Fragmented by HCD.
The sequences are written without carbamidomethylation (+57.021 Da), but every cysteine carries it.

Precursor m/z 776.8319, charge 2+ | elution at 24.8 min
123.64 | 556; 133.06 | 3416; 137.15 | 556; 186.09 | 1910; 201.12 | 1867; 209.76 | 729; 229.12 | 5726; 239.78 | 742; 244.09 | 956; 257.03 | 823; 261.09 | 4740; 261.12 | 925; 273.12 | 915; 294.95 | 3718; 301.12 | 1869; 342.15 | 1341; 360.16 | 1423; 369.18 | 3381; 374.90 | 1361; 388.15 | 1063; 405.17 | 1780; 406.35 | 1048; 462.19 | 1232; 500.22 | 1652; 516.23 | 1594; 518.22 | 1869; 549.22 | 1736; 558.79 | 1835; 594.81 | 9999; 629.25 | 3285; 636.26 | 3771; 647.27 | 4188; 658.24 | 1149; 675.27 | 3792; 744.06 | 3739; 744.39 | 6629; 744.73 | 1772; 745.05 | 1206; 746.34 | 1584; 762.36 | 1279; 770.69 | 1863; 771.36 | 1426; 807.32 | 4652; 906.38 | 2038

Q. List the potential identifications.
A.
1) EVMESAVGNSSGSGQN (firm)

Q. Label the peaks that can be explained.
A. {"y1": 133.06, "GQ internal": 186.09, "a2": 201.12, "b2": 229.12, "y2-NH3": 244.09, "ME internal": 261.09, "y2": 261.12, "SGQ internal": 273.12, "y3-NH3": 301.12, "b3-H2O": 342.15, "b3": 360.16, "y4-NH3": 388.15, "y4": 405.17, "y5": 462.19, "y6": 549.22, "b6-H2O": 629.25, "y7": 636.26, "b6": 647.27, "b7": 746.34, "y9": 807.32, "y10": 906.38}